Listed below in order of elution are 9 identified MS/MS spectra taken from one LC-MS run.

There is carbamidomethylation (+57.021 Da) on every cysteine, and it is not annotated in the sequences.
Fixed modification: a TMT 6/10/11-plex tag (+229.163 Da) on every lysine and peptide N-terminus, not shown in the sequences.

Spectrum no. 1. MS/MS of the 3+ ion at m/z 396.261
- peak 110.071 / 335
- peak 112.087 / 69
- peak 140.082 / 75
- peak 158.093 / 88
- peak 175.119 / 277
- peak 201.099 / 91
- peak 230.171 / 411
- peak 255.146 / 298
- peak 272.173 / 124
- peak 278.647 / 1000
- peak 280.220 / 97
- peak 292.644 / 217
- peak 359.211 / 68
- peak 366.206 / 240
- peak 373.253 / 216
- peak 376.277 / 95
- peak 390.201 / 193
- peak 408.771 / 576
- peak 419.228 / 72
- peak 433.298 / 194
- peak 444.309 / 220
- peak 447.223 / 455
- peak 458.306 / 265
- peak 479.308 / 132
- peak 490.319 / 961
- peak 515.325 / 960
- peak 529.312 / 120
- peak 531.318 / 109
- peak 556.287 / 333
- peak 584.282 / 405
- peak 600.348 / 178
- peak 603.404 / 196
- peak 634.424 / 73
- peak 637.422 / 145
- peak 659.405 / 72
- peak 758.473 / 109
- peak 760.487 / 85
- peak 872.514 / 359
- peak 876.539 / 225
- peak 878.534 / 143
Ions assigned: y1 (175.119), y2 (272.173), y5 (529.312), y6 (600.348), b3^2+ (373.253), b4^2+ (408.771), b5^2+ (458.306), y1-NH3 (158.093), y2-NH3 (255.146), imm(R-NH3) (112.087), tag ion (230.171)
Match: KASAVPR - secure
Molecular formula: C47[13C]8H97N13[15N]2O13; Theoretical neutral mass: 1185.7599 Da; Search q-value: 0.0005; Organism: Chlamydomonas reinhardtii

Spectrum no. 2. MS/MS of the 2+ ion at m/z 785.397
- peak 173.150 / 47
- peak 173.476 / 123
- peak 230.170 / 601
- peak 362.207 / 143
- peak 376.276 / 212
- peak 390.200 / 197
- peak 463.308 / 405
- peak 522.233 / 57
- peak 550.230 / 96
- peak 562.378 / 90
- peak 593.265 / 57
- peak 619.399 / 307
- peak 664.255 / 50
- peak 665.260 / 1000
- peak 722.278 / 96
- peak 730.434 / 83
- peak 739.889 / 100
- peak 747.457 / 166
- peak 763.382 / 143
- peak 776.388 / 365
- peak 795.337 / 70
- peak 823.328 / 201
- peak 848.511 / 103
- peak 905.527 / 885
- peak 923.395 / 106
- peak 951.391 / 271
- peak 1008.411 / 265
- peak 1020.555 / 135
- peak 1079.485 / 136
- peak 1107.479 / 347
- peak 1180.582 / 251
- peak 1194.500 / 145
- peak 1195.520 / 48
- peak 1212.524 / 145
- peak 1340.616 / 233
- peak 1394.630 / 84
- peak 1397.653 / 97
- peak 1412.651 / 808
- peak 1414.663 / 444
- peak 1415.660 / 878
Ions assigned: y1 (376.276), y2 (463.308), y3 (562.378), y4 (619.399), y5 (747.457), y6 (848.511), y7 (905.527), y8 (1020.555), y9 (1180.582), b1 (390.200), b2 (550.230), b3 (665.260), b4 (722.278), b5 (823.328), b6 (951.391), b7 (1008.411), b8 (1107.479), b9 (1194.500), y5-NH3 (730.434), a1 (362.207), a2 (522.233), a5 (795.337), a6 (923.395), a8 (1079.485), p-H2O^2+ (776.388), tag ion (230.170)
Match: CCDGTQGVSK - probable
Molecular formula: C57[13C]8H110N16[15N]2O22S2; Theoretical neutral mass: 1568.7693 Da; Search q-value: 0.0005

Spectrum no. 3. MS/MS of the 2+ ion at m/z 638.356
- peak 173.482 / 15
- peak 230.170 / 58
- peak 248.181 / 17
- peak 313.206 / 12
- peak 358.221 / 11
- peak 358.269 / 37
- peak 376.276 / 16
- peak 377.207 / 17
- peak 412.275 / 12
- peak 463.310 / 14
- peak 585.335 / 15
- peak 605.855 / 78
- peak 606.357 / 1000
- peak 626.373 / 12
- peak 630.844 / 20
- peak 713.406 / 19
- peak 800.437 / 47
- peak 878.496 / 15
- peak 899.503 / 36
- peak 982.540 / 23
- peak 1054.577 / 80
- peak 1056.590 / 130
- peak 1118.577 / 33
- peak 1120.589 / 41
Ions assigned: y1 (376.276), y2 (463.310), y3 (626.373), y4 (713.406), y5 (800.437), y6 (899.503), b1 (377.207), y1-H2O (358.269), b2-CH4SO (412.275), p-CH4SO^2+ (606.357), tag ion (230.170)
Match: M[+15.9949]VSSYSK - probable
Molecular formula: C50[13C]8H96N10[15N]2O17S; Theoretical neutral mass: 1274.6946 Da; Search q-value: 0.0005; Organism: Chlamydomonas reinhardtii

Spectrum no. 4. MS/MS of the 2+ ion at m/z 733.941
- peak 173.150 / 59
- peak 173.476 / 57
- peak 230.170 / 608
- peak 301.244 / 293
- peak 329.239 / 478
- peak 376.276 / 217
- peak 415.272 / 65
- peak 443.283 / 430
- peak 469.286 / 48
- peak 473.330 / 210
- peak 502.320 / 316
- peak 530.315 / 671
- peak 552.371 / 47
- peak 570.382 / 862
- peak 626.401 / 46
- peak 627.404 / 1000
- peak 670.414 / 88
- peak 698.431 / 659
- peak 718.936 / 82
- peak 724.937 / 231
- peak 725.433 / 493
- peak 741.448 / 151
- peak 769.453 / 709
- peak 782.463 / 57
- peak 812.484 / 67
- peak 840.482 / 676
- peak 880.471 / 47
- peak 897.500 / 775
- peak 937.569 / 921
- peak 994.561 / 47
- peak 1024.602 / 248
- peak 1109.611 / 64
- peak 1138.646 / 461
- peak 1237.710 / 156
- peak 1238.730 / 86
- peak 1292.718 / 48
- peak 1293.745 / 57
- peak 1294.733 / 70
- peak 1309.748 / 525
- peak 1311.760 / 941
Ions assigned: y1 (376.276), y2 (473.330), y3 (570.382), y4 (627.404), y8 (937.569), y8^2+ (469.286), y9 (1024.602), y10 (1138.646), b1 (329.239), b2 (443.283), b3 (530.315), b7 (840.482), b8 (897.500), b9 (994.561), y3-H2O (552.371), b8-NH3 (880.471), a1 (301.244), a3 (502.320), a7 (812.484), p-H2O^2+ (724.937), p-NH3^2+ (725.433), tag ion (230.170)
Match: VNSPAAAGPPK - secure
Molecular formula: C60[13C]8H113N15[15N]2O18; Theoretical neutral mass: 1465.8659 Da; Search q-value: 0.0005; Organism: Chlamydomonas reinhardtii

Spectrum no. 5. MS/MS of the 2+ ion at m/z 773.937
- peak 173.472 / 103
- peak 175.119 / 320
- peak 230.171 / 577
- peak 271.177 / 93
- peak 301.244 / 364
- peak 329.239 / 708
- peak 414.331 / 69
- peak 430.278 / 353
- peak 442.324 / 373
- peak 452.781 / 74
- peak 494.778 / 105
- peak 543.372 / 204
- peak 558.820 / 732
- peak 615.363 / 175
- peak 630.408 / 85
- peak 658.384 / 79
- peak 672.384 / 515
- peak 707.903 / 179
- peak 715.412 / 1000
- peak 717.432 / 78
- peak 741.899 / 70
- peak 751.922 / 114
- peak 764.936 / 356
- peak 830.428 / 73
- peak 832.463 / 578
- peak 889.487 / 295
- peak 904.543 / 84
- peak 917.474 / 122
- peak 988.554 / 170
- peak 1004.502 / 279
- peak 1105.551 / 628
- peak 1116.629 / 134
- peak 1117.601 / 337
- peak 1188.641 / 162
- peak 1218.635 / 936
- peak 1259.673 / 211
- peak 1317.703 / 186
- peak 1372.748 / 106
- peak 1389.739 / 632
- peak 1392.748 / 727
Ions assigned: y1 (175.119), y4 (430.278), y6 (658.384), y7 (715.412), y9 (917.474), y10 (1004.502), y11 (1105.551), y12 (1218.635), b1 (329.239), b2 (442.324), b3 (543.372), b4 (630.408), b5 (717.432), b6 (832.463), b7 (889.487), b8 (988.554), b9 (1117.601), b10 (1188.641), b11 (1259.673), b12 (1372.748), y2-NH3 (271.177), a1 (301.244), a2 (414.331), p-H2O^2+ (764.936), tag ion (230.171)
Match: VITSSDGVEAAIR - secure
Molecular formula: C63[13C]4H116N17[15N]O23; Theoretical neutral mass: 1545.8565 Da; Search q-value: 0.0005; Organism: Chlamydomonas reinhardtii

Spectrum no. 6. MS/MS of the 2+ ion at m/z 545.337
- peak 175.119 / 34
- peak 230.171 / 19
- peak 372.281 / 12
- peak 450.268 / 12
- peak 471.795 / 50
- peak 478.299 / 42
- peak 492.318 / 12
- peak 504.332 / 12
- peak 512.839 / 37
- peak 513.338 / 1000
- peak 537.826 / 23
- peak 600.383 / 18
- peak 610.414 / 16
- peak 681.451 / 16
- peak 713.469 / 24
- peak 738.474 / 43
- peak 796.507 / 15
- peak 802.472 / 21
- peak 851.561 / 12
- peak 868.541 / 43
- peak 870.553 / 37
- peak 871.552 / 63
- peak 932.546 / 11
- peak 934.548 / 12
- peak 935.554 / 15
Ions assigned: y1 (175.119), y6 (600.383), y7 (713.469), b6 (802.472), b4-CH4SO (610.414), b5-CH4SO (681.451), b6-CH4SO (738.474), b7-CH4SO (851.561), p-CH4SO^2+ (513.338), tag ion (230.171)
Match: M[+15.9949]LALAGIR - probable
Molecular formula: C45[13C]4H89N12[15N]O12S; Theoretical neutral mass: 1088.6579 Da; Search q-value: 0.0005

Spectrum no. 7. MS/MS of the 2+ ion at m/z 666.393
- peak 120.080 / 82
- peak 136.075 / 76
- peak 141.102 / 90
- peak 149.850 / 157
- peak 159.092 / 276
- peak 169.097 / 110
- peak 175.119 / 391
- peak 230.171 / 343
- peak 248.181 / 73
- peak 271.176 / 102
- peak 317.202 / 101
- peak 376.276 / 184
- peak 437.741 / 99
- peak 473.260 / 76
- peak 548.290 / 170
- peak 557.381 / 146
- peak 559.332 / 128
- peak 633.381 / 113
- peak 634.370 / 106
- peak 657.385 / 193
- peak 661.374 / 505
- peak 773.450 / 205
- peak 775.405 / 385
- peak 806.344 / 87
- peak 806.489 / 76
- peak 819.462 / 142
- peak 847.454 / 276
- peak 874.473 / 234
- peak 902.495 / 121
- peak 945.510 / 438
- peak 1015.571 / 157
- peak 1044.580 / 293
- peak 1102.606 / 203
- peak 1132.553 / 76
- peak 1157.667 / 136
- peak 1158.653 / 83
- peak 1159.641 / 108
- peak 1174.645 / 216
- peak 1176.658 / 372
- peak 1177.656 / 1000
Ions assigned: y1 (175.119), y5 (557.381), y7 (773.450), y8 (902.495), y9 (1015.571), b1 (317.202), b3 (559.332), b5 (775.405), b6 (874.473), b7 (945.510), b8 (1044.580), b9 (1157.667), y2-NH3 (271.176), p-H2O^2+ (657.385), tag ion (230.171)
Match: SLESEVAVLR - secure
Molecular formula: C55[13C]4H103N14[15N]O19; Theoretical neutral mass: 1330.7659 Da; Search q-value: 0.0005; Organism: Chlamydomonas reinhardtii

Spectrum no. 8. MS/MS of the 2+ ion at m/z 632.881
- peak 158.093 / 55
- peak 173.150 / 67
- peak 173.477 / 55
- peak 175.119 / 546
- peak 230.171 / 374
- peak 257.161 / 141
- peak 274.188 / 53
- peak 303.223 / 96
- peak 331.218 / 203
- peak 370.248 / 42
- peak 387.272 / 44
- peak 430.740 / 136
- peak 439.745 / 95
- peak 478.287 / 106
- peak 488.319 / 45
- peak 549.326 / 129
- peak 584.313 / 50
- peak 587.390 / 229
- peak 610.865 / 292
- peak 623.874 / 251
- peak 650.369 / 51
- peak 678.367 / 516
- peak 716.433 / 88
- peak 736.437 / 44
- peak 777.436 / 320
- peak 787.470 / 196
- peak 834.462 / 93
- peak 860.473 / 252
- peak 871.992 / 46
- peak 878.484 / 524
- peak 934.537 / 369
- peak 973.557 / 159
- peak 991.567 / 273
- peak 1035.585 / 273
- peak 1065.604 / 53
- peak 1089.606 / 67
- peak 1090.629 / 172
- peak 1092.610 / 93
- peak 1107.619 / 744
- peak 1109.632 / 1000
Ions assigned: y1 (175.119), y2 (274.188), y3 (387.272), y4 (488.319), y5 (587.390), y6 (716.433), y7 (787.470), y8 (934.537), b1 (331.218), b2 (478.287), b3 (549.326), b4 (678.367), b5 (777.436), b6 (878.484), b7 (991.567), b8 (1090.629), y1-NH3 (158.093), y2-NH3 (257.161), y3-NH3 (370.248), b6-H2O (860.473), b7-H2O (973.557), a1 (303.223), a4 (650.369), p-H2O^2+ (623.874), tag ion (230.171)
Match: TFAEVTLVR - probable
Molecular formula: C55[13C]4H98N13[15N]O16; Theoretical neutral mass: 1263.7390 Da; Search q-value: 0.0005; Organism: Chlamydomonas reinhardtii

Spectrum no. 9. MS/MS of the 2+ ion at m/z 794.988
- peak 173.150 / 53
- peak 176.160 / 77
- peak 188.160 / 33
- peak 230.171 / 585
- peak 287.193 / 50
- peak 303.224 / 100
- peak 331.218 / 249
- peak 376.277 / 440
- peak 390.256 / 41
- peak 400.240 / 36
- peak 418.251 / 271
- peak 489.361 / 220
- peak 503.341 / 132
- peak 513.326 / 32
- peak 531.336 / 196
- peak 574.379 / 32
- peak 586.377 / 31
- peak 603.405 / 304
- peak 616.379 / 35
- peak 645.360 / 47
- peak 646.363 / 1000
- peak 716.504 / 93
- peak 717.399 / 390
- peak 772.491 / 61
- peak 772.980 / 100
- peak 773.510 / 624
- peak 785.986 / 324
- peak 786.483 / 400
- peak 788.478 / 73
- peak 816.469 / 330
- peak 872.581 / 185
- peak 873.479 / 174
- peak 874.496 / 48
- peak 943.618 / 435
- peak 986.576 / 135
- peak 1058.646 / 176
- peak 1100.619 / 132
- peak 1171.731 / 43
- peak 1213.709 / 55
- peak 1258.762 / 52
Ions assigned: y1 (376.277), y2 (489.361), y3 (603.405), y5 (773.510), y6 (872.581), y7 (943.618), y8 (1058.646), y9 (1171.731), y10 (1258.762), b1 (331.218), b2 (418.251), b3 (531.336), b4 (646.363), b5 (717.399), b6 (816.469), b8 (986.576), b9 (1100.619), b10 (1213.709), b2-H2O (400.240), b3-H2O (513.326), a1 (303.224), a2 (390.256), a3 (503.341), a6 (788.478), p-H2O^2+ (785.986), p-NH3^2+ (786.483), tag ion (230.171)
Match: TSIDAVGLNLK - secure
Molecular formula: C65[13C]8H127N15[15N]2O21; Theoretical neutral mass: 1587.9602 Da; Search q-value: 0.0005; Organism: Chlamydomonas reinhardtii

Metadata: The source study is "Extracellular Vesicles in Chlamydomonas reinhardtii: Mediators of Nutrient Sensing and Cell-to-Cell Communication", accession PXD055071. Species of origin: Chlamydomonas reinhardtii. Experimental condition: material: extracellular vesicles from culture medium. Cleavage enzyme: trypsin. How were the spectra acquired? On Orbitrap Fusion, using HCD.